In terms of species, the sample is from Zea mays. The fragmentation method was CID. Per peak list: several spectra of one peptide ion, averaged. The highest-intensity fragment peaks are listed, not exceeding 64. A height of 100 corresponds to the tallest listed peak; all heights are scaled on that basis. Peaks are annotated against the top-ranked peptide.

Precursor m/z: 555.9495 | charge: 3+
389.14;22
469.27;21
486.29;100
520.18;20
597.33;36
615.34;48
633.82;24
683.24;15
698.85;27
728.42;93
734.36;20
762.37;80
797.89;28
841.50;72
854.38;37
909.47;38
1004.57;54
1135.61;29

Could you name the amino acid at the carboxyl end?
Lysine (K).

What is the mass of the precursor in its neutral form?
1664.827 Da, where the mass equals 3 times (m/z − 1.00728).

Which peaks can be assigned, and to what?
486.29 -> y4; 615.34 -> y5; 728.42 -> y6; 841.50 -> y7; 1004.57 -> y8; 1135.61 -> y9; 633.82 -> y10++; 762.37 -> y13++; 797.89 -> y14++; 469.27 -> y4-NH3; 597.33 -> y5-H2O; 389.14 -> int GAEM

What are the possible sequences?
AAGAEMMYLLEPNKK (confidence 0.99)

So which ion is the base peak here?
Peak m/z 486.29 -> y4: the last 4 residues (PNKK), charge 1+.